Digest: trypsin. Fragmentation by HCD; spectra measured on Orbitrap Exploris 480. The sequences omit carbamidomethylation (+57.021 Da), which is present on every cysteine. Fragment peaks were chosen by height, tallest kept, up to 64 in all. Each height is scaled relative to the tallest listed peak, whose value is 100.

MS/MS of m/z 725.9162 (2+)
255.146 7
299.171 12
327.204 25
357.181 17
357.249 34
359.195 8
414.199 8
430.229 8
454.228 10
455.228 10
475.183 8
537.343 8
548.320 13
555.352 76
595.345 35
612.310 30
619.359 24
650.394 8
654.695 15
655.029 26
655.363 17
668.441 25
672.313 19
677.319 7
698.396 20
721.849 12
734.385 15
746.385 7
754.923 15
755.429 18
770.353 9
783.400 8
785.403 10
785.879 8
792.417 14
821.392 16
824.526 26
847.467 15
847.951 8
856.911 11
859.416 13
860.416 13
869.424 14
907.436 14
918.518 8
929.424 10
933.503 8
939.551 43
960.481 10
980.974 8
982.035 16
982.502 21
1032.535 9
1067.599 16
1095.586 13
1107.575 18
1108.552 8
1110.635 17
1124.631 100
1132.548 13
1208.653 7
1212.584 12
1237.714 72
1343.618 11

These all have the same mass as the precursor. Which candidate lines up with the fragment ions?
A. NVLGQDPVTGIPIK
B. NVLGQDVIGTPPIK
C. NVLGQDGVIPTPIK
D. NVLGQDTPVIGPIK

C.

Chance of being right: 0.99
Peak assignments: 357.25 [y3], 555.35 [y5], 668.44 [y6], 824.53 [y8], 939.55 [y9], 1067.60 [y10], 1124.63 [y11], 1237.71 [y12], 619.36 [y12++], 327.20 [b3], 783.40 [b8], 537.34 [y5-H2O], 299.17 [int(LGQ)], 414.20 [int(LGQD)]